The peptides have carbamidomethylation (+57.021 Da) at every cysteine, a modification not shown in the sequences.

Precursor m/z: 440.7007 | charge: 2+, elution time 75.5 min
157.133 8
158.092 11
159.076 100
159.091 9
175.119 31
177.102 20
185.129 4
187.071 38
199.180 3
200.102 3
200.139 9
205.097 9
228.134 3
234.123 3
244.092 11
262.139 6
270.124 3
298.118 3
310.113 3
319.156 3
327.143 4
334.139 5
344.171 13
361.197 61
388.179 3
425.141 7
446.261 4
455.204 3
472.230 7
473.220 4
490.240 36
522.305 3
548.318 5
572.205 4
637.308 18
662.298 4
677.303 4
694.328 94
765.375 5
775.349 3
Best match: DAGFEWR (almost certain)
Chemical formula: C40H53N11O12 | Calculated mass: 879.3875 Da | Precursor mass error: -0.8 ppm | Intensity explained: 83% | Backbone bonds with an ion: 5 of 6 | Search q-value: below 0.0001 | Observed mass: 879.387 Da | Order not fixed by the main ion series: D1-A2
What each peak is:
- y1 +R, 175.119
- y2 +W, 361.197
- y3 +E, 490.240
- y4 +F, 637.308
- y4^2+, 319.156
- y5 +G, 694.328
- b2 +DA, 187.071
- b3 +G, 244.092
- y1-NH3, 158.092
- y2-NH3, 344.171
- y3-H2O, 472.230
- y5-NH3, 677.303
- a2, 159.076
- int GF-CO, 177.102
- int GF, 205.097
- int GFE, 334.139
- immonium W, 159.091

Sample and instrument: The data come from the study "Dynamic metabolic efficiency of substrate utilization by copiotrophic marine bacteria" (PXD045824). Species listed for the study: Alteromonas macleodii and Ruegeria pomeroyi DSS-3. The sample: strain: DSS-3; material: cells; medium: acetate. Digested with trypsin. The spectra were recorded on Orbitrap Fusion.